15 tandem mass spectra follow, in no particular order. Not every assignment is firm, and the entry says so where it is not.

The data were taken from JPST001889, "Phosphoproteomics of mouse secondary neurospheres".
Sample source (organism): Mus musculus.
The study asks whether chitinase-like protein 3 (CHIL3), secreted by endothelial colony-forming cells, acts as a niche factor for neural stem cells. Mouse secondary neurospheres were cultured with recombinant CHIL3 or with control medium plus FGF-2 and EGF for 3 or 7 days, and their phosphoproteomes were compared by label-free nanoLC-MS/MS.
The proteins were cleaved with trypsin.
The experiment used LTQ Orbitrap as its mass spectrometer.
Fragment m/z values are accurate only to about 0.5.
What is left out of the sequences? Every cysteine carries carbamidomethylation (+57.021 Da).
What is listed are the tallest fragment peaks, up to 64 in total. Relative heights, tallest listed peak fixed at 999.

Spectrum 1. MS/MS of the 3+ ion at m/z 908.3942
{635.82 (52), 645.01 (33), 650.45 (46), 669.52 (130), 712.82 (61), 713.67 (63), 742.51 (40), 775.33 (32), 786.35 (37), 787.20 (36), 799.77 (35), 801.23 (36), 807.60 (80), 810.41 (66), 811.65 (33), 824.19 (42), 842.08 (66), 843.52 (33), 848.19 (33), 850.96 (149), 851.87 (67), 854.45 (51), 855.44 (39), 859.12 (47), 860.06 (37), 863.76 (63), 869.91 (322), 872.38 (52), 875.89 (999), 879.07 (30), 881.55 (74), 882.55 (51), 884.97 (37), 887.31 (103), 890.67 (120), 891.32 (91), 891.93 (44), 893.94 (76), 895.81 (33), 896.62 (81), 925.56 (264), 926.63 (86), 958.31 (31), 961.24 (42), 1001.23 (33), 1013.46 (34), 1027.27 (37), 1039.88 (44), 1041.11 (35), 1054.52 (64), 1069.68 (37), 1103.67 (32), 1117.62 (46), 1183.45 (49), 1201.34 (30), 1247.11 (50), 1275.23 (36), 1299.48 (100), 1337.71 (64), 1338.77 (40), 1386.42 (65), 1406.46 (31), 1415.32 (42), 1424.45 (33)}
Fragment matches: 645.01 [b11-H3PO4++], 669.52 [y12++], 712.82 [y13++], 850.96 [b15-H3PO4++], 875.89 [precursor-H3PO4+++], 925.56 [y8], 926.63 [y8 iso1], 1183.45 [y10], 1299.48 [b10], 1337.71 [y12], 1338.77 [y12 iso1]
Possible sequences:
1. RLKS[Phospho]VEDEM[Oxidation]DSPGEEPFYTGQGR, probability 85%
Formula: C111H172N31O45PS | Calculated mass: 2722.1582 Da | Stretches of unproven order: R1-D10, P12-G13, P16-R23

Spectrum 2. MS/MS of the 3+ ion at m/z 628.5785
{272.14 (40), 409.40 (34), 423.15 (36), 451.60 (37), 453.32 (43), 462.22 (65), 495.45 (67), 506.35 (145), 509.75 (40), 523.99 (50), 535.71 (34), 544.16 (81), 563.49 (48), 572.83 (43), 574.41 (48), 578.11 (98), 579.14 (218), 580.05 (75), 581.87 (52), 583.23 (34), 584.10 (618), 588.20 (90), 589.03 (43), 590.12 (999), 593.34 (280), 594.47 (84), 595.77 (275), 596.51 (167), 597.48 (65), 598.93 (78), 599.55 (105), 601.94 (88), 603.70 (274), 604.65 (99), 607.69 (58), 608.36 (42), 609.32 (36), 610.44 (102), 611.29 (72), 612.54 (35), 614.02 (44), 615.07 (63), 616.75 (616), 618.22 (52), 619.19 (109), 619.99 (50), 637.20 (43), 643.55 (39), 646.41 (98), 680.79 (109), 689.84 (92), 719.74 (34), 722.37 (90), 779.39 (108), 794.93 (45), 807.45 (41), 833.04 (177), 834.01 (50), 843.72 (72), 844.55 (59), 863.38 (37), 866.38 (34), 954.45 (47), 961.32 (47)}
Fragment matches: 462.22 [y9++], 506.35 [y4], 544.16 [b10-H2O++], 581.87 [b11++], 583.23 [b6-H3PO4], 593.34 [y5], 594.47 [y5 iso1], 646.41 [b12++], 722.37 [y6], 779.39 [y7], 863.38 [b8-H3PO4], 866.38 [y8], 961.32 [b8]
Possible sequences:
1. THS[Phospho]TSSS[Phospho]IGSGESPFSR, probability 25%
2. THSTS[Phospho]SS[Phospho]IGSGESPFSR, probability 15%
3. T[Phospho]HSTSSS[Phospho]IGSGESPFSR, probability 15%
4. THSTSS[Phospho]S[Phospho]IGSGESPFSR, probability 10%

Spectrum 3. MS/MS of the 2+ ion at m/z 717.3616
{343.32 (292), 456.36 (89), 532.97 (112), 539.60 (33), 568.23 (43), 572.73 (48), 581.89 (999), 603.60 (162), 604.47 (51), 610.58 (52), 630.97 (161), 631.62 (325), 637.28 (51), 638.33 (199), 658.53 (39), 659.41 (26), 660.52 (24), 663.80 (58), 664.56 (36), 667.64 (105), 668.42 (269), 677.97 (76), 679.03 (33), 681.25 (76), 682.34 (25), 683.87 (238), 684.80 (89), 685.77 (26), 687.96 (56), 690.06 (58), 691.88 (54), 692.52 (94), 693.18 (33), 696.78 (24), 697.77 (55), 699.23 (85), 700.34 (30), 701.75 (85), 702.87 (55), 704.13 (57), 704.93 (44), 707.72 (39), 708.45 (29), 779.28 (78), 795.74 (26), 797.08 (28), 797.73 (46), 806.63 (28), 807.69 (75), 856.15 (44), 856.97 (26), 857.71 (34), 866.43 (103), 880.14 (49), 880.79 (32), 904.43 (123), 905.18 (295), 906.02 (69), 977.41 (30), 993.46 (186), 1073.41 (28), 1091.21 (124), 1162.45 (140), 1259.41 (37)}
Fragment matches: 343.32 [y3], 456.36 [y4], 532.97 [y11-H3PO4++ or y10++], 568.23 [b6], 581.89 [y11++], 637.28 [b7-H3PO4], 638.33 [y12++], 668.42 [precursor-H3PO4++], 699.23 [y7], 700.34 [y7 iso1], 779.28 [b9-H3PO4], 866.43 [y8], 977.41 [y9-NH3], 993.46 [b11-H3PO4], 1073.41 [b11-H2O], 1162.45 [y11]
Possible sequences:
1. SALPAQS[Phospho]AATLPAR, probability 55%
2. SALPAQSAAT[Phospho]LPAR, probability 40%

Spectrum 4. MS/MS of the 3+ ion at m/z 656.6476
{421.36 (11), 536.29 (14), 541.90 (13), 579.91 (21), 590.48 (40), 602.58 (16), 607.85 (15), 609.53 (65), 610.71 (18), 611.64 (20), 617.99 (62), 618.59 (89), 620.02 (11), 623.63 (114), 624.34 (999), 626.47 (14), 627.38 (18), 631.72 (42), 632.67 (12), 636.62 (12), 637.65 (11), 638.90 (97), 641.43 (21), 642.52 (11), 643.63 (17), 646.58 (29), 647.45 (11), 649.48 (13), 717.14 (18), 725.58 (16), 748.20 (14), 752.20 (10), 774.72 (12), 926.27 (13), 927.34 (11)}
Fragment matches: 609.53 [y10++], 618.59 [y15+++ or b5-H2O], 624.34 [precursor-H3PO4+++]
Possible sequences:
1. NRT[Phospho]PSDVKELVLDNCK, probability 65%
2. NRTPS[Phospho]DVKELVLDNCK, probability 30%

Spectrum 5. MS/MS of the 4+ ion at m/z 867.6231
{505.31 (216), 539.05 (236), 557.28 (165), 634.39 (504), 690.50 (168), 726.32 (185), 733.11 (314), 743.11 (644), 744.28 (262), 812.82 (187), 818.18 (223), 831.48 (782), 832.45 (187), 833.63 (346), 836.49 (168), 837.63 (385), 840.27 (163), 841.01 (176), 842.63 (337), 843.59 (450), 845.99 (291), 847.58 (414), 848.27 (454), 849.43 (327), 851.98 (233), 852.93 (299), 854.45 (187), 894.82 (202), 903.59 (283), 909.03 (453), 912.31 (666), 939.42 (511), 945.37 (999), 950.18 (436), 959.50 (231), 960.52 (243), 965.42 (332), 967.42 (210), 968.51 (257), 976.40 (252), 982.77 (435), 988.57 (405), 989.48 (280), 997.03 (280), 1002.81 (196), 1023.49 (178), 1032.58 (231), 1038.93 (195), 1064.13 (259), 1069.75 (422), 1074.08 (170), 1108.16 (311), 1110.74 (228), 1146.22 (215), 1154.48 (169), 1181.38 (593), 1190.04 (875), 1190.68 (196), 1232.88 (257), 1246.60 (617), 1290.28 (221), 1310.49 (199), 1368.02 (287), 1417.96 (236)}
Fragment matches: 557.28 [b5], 634.39 [y5], 726.32 [b6-NH3], 733.11 [y6], 743.11 [b6], 744.28 [b6 iso1], 831.48 [b15-H2O++], 840.27 [b15++], 848.27 [y7], 894.82 [y15++], 959.50 [y16++], 976.40 [y8], 1074.08 [y19++], 1154.48 [b20++], 1190.04 [b21++], 1246.60 [b22++], 1310.49 [b23++], 1368.02 [b24++]
Possible sequences:
1. DNLTLWTSDM[Oxidation]QGDGEEQNKEALQDVEDENQ, probability 90%
Formula: C140H215N39O62S | Calculated mass: 3466.4590 Da | Stretches of unproven order: D1-L5, T7-Q11, G12-G14, E16-E20, E26-Q30

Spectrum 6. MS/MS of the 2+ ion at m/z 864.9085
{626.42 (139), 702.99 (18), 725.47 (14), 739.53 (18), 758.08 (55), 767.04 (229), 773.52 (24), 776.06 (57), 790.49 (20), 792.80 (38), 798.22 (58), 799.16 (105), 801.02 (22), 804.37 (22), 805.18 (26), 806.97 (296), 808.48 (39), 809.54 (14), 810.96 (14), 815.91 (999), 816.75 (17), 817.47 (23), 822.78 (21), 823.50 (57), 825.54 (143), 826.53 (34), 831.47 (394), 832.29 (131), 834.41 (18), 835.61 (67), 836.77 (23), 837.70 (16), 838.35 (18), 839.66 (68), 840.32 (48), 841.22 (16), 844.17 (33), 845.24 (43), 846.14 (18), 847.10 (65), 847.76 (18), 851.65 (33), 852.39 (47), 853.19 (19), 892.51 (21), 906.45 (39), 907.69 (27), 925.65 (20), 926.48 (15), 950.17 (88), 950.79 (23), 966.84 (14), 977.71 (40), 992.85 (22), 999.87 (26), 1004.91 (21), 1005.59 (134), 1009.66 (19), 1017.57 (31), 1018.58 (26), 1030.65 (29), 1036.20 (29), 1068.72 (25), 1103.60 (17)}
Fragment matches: 626.42 [y6], 725.47 [b7-H3PO4], 815.91 [precursor-H3PO4++], 823.50 [b7], 892.51 [b8-H3PO4], 906.45 [y8], 1005.59 [b9-H3PO4]
Possible sequences:
1. LLRS[Phospho]SADS[Phospho]LPGPISR, probability 45%
2. LLRSS[Phospho]ADS[Phospho]LPGPISR, probability 40%

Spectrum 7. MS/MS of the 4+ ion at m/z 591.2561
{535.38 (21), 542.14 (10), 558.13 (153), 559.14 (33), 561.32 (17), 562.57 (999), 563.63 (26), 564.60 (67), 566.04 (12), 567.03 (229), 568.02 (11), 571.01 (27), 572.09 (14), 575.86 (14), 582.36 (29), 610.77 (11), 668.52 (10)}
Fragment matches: 535.38 [y13+++], 562.57 [b10-H2O++], 567.03 [precursor-H3PO4++++]
Possible sequences:
1. EGKEDEAS[Phospho]TDVDEKPKETM[Oxidation]K, probability 65%
2. EGKEDEAST[Phospho]DVDEKPKETM[Oxidation]K, probability 20%

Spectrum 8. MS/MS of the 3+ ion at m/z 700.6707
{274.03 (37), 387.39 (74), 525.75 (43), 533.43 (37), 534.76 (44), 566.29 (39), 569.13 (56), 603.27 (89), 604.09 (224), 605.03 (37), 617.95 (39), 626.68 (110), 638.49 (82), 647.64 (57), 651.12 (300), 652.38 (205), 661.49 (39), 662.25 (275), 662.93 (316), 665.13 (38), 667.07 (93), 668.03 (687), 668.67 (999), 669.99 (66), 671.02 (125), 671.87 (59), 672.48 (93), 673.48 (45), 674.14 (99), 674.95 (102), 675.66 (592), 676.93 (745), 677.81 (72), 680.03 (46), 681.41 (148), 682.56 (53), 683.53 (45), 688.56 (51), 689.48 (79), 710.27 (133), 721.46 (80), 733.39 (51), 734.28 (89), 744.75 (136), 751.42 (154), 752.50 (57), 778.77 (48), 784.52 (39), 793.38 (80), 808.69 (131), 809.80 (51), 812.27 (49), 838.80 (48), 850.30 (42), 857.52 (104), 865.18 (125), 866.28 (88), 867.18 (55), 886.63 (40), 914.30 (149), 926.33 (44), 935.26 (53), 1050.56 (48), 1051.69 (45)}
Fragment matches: 274.03 [b2], 387.39 [b3], 533.43 [b9-H3PO4++], 569.13 [b10-H3PO4++], 604.09 [y10++], 626.68 [b11-H3PO4++], 638.49 [y5], 652.38 [y11-H2O++], 661.49 [y11++], 668.03 [precursor-H3PO4+++], 675.66 [b11++], 681.41 [b6-H3PO4], 682.56 [b6-H3PO4 iso1], 710.27 [y12++], 733.39 [y6-H2O], 734.28 [y6-NH3], 751.42 [y6], 752.50 [y6 iso1], 793.38 [y13++], 808.69 [y14-H3PO4++], 857.52 [y14++], 865.18 [y15-H3PO4++], 914.30 [y15++ or b16-H3PO4++]
Possible sequences:
1. CLIKS[Phospho]PDRLADINYEGR, probability 99%
Formula: C86H143N26O31PS | Calculated mass: 2098.9871 Da | Stretches of unproven order: C1-L2, R8-D11, N13-R17

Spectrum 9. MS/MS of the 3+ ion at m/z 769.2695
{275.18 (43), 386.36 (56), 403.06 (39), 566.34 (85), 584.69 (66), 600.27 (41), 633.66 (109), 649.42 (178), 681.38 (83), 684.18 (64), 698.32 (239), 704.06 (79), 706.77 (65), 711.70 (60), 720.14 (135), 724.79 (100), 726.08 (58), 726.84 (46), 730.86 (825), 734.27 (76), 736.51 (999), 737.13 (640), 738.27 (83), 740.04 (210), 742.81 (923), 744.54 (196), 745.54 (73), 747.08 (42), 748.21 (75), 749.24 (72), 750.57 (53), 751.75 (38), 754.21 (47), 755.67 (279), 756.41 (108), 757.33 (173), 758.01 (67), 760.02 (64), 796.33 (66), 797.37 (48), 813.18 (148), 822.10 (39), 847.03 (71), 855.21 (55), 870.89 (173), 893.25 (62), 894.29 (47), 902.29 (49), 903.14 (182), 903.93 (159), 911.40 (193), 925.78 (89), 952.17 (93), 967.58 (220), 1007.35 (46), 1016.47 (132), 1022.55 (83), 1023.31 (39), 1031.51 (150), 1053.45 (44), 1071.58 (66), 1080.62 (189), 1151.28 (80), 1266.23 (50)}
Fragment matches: 275.18 [y2], 403.06 [y3], 566.34 [y4], 584.69 [b10-H3PO4++], 633.66 [b10++], 649.42 [b11-H3PO4++], 681.38 [y5], 698.32 [b11++ or a6], 706.77 [b12-H3PO4++], 736.51 [precursor-H3PO4+++], 755.67 [b12++], 757.33 [b7-H3PO4], 796.33 [y6], 813.18 [b13++], 822.10 [b14-H3PO4++], 855.21 [b7], 870.89 [b14++], 911.40 [y7], 952.17 [b15++], 967.58 [b16-H3PO4++], 1007.35 [b16-H2O++], 1016.47 [b16++], 1022.55 [b8 or y8-H2O], 1031.51 [b17-H3PO4++], 1053.45 [b9-H3PO4], 1080.62 [b17++ or y17-H2O++], 1151.28 [b9]
Possible sequences:
1. KS[Phospho]LDSDES[Phospho]EDEDDDYQQK, probability 50%
2. KSLDS[Phospho]DES[Phospho]EDEDDDYQQK, probability 45%

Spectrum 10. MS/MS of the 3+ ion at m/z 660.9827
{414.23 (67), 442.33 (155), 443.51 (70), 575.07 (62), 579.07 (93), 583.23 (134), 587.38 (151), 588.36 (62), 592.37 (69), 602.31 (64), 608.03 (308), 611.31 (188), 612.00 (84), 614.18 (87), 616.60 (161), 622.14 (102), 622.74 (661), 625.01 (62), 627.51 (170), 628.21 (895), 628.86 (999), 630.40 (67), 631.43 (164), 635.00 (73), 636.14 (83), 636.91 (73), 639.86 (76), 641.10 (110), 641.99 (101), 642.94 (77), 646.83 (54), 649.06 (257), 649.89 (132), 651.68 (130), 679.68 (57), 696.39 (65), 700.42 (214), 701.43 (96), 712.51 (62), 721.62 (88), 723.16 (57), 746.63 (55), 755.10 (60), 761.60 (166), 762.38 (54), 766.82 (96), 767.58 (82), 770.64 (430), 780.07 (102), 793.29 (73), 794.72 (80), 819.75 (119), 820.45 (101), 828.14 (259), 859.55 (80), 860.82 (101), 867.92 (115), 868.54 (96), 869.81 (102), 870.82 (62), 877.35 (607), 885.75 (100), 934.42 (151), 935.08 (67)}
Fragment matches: 442.33 [b4], 587.38 [y5], 588.36 [y5 iso1], 592.37 [b11-H3PO4++], 608.03 [y10++], 628.21 [precursor-H3PO4+++], 649.06 [b12-H3PO4++], 700.42 [y6], 701.43 [y6 iso1], 721.62 [y13-H3PO4++], 770.64 [y13++], 828.14 [y15-H3PO4++], 869.81 [b15++], 877.35 [y15++], 934.42 [y16++]
Possible sequences:
1. LDNVSHTPS[Phospho]SYIETLPK, probability 40%
2. LDNVSHTPSS[Phospho]YIETLPK, probability 35%
3. LDNVSHT[Phospho]PSSYIETLPK, probability 15%

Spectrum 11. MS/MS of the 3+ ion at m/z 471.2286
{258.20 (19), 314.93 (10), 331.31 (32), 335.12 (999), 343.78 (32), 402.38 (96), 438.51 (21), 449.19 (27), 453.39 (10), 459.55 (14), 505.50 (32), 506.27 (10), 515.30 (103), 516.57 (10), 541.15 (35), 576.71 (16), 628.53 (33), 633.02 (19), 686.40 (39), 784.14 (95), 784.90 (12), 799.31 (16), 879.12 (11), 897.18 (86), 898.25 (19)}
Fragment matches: 331.31 [y3], 343.78 [b7-H3PO4++], 402.38 [y4], 449.19 [b8++], 515.30 [y5], 541.15 [b10++], 628.53 [y6], 686.40 [b7-H3PO4], 784.14 [b7], 799.31 [b8-H3PO4], 897.18 [b8], 898.25 [b8 iso1]
Possible sequences:
1. GSVS[Phospho]EDELIAAIK, probability 45%
2. GS[Phospho]VSEDELIAAIK, probability 45%

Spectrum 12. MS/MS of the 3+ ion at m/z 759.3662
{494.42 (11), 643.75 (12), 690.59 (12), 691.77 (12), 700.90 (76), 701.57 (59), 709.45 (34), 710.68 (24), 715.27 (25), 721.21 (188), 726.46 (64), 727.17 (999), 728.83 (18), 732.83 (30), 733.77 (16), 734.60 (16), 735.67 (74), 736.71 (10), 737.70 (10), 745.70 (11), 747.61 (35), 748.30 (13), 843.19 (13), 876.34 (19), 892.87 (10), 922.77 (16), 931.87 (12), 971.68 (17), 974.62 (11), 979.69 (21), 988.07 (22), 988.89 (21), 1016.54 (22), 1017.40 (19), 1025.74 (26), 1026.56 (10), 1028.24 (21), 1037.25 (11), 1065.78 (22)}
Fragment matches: 700.90 [b12++], 709.45 [y7], 727.17 [precursor-H3PO4+++], 735.67 [b13-H3PO4++], 988.07 [b18-H3PO4++], 1016.54 [b19-H3PO4++], 1065.78 [b19++]
Possible sequences:
1. HRAEAPPLQREDS[Phospho]GTFSLGK, probability 50%
2. HRAEAPPLQREDSGTFS[Phospho]LGK, probability 25%
3. HRAEAPPLQREDSGT[Phospho]FSLGK, probability 10%

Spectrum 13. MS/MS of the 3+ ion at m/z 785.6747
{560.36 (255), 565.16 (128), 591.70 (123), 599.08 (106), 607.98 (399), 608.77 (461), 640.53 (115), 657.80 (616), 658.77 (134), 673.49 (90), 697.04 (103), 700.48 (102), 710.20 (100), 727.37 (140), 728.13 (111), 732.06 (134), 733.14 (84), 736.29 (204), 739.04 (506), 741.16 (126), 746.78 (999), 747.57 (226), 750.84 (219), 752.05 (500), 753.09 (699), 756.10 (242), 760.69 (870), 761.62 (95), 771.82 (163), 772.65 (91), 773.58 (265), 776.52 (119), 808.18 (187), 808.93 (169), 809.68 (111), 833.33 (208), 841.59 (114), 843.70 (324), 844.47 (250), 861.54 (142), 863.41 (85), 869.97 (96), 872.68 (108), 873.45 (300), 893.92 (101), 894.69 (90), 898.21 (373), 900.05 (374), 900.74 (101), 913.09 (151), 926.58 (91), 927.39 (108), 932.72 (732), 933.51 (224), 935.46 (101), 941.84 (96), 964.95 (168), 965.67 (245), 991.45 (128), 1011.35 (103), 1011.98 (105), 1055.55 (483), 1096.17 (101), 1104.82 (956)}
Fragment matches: 560.36 [y5], 673.49 [y6], 753.09 [precursor-H3PO4+++], 869.97 [y14++], 898.21 [b15++], 941.84 [b16++], 991.45 [y17++], 1055.55 [b18++], 1104.82 [y19++ or b19++]
Possible sequences:
1. FIIGSVS[Phospho]EDNS[Phospho]EDEISNLVK, probability 30%
2. FIIGS[Phospho]VSEDNS[Phospho]EDEISNLVK, probability 30%
3. FIIGS[Phospho]VS[Phospho]EDNSEDEISNLVK, probability 25%

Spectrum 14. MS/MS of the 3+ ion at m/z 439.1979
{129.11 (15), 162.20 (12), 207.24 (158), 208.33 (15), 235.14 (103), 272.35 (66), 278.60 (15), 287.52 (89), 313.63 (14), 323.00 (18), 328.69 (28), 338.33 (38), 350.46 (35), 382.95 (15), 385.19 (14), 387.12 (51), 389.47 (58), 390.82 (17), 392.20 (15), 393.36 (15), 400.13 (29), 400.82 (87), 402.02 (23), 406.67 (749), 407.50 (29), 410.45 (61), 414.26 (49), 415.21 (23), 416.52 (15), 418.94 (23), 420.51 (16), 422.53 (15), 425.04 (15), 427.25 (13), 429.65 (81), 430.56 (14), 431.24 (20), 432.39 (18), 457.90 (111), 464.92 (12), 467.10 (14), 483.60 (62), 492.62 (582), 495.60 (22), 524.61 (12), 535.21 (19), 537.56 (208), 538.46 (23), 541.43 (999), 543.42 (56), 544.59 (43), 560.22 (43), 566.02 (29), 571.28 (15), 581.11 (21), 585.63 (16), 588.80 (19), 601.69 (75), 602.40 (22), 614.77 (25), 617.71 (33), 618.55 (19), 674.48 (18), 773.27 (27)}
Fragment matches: 207.24 [a2], 235.14 [b2], 338.33 [b6-H3PO4++], 350.46 [y6++], 389.47 [y3], 406.67 [precursor-H3PO4+++], 414.26 [y7++], 457.90 [y8++], 492.62 [y9-H3PO4++], 541.43 [y9++], 543.42 [y5], 566.02 [y10-H3PO4++], 773.27 [b6]
Possible sequences:
1. SFS[Phospho]SQRPGVDR, probability 95%
Formula: C51H83N18O21P | Calculated mass: 1314.5718 Da | Stretches of unproven order: S1-F2, P7-G8, V9-R11

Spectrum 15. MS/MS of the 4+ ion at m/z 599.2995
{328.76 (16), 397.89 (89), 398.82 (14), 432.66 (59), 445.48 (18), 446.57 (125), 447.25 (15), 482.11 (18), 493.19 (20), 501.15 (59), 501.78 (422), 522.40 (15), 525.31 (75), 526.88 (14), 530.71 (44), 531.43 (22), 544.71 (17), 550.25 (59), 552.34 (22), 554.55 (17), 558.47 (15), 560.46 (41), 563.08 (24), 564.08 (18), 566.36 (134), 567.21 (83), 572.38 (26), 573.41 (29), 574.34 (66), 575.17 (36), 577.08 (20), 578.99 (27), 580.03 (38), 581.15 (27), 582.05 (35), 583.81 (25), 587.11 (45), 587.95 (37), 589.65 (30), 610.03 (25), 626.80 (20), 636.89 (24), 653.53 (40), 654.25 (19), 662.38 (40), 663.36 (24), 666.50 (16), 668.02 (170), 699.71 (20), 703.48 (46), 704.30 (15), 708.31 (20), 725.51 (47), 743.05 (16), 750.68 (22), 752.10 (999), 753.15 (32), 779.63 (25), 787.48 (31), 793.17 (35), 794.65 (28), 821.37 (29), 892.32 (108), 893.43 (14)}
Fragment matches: 397.89 [b8-H3PO4++], 446.57 [b9-H3PO4++ or b8++], 501.78 [y14+++], 668.02 [y12++], 752.10 [y14++], 787.48 [y15++], 821.37 [b7], 892.32 [b8], 893.43 [b8 iso1]
Possible sequences:
1. AKS[Phospho]ELVLAPAPAPAATHS[Phospho]PLHR, probability 90%
2. AKS[Phospho]ELVLAPAPAPAAT[Phospho]HSPLHR, probability 10%
Formula: C100H166N30O34P2 | Calculated mass: 2393.1658 Da | Stretches of unproven order: A1-L7, P9-A10, P11-R22